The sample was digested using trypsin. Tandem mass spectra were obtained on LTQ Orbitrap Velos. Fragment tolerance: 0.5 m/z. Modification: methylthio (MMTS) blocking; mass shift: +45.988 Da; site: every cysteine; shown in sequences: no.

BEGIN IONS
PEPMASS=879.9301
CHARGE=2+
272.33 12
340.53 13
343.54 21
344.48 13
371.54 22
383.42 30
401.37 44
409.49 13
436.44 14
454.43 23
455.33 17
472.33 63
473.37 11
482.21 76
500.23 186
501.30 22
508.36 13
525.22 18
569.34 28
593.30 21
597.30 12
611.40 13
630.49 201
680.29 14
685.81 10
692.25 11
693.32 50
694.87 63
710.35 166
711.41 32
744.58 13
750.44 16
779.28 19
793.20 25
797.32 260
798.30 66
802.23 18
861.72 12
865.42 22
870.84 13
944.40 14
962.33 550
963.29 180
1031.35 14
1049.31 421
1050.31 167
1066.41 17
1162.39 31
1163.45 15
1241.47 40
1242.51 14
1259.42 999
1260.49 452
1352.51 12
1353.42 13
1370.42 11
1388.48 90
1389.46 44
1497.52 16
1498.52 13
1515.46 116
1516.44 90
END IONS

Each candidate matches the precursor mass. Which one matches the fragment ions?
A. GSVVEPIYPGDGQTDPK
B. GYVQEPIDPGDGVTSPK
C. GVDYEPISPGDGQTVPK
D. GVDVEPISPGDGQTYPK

Best fit: D
b and y ions matched in the spectrum: 5 for A, 1 for B, 7 for C and 23 for D.

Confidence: 99%
Assigned peaks:
482.21,b5-H2O
500.23,b5
501.30,b5 iso1
569.34,a6
630.49,y12^2
693.32,y6
694.87,y13^2
710.35,b7
711.41,b7 iso1
797.32,b8
798.30,b8 iso1
865.42,y8
962.33,y9
963.29,y9 iso1
1049.31,y10
1050.31,y10 iso1
1162.39,y11
1163.45,y11 iso1
1241.47,y12-H2O
1259.42,y12
1260.49,y12 iso1
1388.48,y13
1389.46,y13 iso1
1515.46,b15
1516.44,b15 iso1